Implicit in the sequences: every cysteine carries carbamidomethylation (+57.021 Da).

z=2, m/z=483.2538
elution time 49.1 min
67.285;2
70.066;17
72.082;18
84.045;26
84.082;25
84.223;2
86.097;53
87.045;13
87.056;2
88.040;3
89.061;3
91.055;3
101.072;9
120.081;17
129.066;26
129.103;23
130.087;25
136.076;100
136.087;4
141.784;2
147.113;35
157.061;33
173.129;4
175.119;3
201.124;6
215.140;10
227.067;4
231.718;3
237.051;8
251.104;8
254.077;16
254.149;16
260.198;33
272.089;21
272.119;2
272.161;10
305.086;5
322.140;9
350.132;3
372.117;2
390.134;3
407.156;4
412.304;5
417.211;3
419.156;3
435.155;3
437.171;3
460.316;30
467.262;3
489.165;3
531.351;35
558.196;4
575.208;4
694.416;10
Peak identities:
- 147.113: y1
- 260.198: y2
- 460.316: y4
- 531.351: y5
- 694.416: y6
- 157.061: b1
- 272.089: b2
- 435.155: b3
- 129.103: y1-H2O
- 130.087: y1-NH3
- 254.077: b2-H2O
- 489.165: b4-NH3
- 575.208: b5-H2O
- 129.066: a1
- 407.156: a3
- 173.129: int. SI-CO
- 201.124: int. SI
- 254.149: int. ASI-H2O
- 272.161: int. ASI
- 322.140: int. YAS
- 437.171: int. DYAS
- 84.045: Q-NH3 immonium
- 84.082: K-NH3 immonium
- 86.097: L/I immonium
- 88.040: D immonium
- 101.072: Q immonium
- 136.076: Y immonium
Proposed peptide: (fo)-QDYASILK (confidence 0.85)
Mods: formylation on the N-terminus
Precursor error: +6.7 ppm
Bonds covered: 6 of 7
Protein's organism: Sordaria macrospora

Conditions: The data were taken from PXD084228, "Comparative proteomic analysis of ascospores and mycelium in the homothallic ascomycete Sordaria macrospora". The sample comes from Sordaria macrospora. Sample conditions: genotype: wild type; medium: SWG medium. The proteins underwent trypsin digestion. Spectra from Q Exactive HF, fragmentation method HCD.